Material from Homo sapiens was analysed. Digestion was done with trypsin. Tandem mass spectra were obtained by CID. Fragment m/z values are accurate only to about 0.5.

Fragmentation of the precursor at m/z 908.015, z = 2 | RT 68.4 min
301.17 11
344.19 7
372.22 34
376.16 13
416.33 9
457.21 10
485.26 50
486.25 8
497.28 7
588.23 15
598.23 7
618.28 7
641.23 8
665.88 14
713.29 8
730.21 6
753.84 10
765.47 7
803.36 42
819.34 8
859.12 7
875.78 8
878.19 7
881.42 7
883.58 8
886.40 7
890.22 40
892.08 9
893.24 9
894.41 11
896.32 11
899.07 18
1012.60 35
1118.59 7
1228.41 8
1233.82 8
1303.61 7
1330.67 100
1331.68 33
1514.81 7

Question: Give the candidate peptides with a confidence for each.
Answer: {"(tmt)-AAIPPLEEVYSLQR": 0.99}

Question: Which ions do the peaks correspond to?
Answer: {"b1": 301.17, "a2": 344.19, "b2": 372.22, "y3": 416.33, "a3": 457.21, "b3": 485.26, "y11^2+": 665.88, "y12-H2O^2+": 713.29, "y6": 765.47, "y7": 894.41, "precursor-H2O^2+": 899.07, "y9-H2O": 1118.59, "y11": 1330.67, "y11 isotope": 1331.68, "y13": 1514.81}

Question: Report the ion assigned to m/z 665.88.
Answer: That peak, m/z 665.88, is y11^2+: the last 11 residues (PPLEEVYSLQR), charge 2+.

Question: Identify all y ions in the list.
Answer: y3, y6, y7, y11 and y13.

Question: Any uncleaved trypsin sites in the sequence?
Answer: There are none.

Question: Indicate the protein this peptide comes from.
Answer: Unconventional myosin-X (MYO10, Q9HD67), residues 1846 to 1859.